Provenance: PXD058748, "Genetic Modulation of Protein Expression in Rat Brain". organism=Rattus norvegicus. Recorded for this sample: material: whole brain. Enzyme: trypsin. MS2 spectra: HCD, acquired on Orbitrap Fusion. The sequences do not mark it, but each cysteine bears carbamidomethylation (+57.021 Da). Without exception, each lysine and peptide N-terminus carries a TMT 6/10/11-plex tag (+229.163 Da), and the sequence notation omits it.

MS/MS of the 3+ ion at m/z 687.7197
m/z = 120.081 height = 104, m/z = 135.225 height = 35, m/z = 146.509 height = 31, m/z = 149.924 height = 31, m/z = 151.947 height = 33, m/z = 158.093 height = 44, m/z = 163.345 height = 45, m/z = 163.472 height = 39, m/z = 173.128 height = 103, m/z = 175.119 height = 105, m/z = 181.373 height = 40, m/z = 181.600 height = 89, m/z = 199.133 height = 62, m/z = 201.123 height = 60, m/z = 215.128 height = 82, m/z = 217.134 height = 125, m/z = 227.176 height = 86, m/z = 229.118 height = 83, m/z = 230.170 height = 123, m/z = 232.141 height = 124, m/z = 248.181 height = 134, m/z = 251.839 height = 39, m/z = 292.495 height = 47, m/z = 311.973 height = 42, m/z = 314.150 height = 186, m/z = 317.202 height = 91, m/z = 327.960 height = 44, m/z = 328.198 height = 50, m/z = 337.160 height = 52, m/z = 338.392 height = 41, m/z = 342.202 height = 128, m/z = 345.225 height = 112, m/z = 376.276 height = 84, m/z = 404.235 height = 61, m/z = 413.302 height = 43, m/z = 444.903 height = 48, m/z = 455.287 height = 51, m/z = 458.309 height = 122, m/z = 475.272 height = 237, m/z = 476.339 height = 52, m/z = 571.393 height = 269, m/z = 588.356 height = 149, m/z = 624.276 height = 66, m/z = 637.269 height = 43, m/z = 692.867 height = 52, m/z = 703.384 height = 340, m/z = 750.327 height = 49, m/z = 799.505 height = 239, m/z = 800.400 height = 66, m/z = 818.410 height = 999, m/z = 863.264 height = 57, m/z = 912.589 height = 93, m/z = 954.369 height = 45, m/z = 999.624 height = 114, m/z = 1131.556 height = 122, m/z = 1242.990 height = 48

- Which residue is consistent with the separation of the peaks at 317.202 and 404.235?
  Spacing 87.033 -> serine (S), residue mass 87.032.

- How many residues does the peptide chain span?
  Number of residues: 17.

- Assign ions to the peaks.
  120.081: imm(F) | 158.093: y1-NH3 | 173.128: internal-SI-CO | 175.119: y1 | 201.123: internal-SI | 227.176: internal-IL | 229.118: internal-LD | 230.170: cleaved tag | 232.141: y2 | 317.202: b1 | 328.198: y3-NH3 | 342.202: internal-ILD | 345.225: y3 | 404.235: b2 | 455.287: internal-ILDL | 458.309: y4 | 475.272: b3 | 571.393: y5 | 588.356: b4 | 703.384: b5 | 799.505: y7 | 800.400: b6-H2O | 818.410: b6 | 912.589: y8 | 999.624: y9 | 1131.556: b9-H2O

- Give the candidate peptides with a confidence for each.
  SSALDDPFSILDLLLGR, confident, 99%

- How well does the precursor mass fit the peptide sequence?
  The computed m/z is 687.7192; the error is therefore +0.8 ppm.

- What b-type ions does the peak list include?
  b1, b2, b3, b4, b5 and b6.

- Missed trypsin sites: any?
  No.

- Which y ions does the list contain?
  y1, y2, y3, y4, y5, y7, y8 and y9.